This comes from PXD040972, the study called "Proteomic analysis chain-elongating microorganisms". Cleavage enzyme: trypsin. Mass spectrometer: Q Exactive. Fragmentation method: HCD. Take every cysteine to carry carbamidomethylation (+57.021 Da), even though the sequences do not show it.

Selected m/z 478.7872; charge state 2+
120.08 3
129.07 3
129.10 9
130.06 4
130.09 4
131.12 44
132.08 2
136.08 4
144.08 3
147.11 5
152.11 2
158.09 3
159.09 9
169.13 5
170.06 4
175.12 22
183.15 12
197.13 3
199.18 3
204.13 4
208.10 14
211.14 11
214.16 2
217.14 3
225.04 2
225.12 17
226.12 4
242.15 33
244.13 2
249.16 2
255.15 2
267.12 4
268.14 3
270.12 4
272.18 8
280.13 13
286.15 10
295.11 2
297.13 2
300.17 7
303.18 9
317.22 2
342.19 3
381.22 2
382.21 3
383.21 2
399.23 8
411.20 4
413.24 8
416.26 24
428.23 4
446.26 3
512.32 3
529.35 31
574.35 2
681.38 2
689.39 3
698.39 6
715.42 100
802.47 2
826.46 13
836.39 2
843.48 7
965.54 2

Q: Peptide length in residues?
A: Residue count: 7.

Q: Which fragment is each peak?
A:
175.12,y1 +R
303.18,y2 +Q
416.26,y3 +L
529.35,y4 +L
715.42,y5 +W
843.48,y6 +Q
242.15,b2 +LQ
158.09,y1-NH3
286.15,y2-NH3
399.23,y3-NH3
512.32,y4-NH3
698.39,y5-NH3
826.46,y6-NH3
225.12,b2-NH3
411.20,b3-NH3
214.16,a2
272.18,internal WL-CO
300.17,internal WL
159.09,imm. W

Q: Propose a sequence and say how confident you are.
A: LQWLLQR [99%]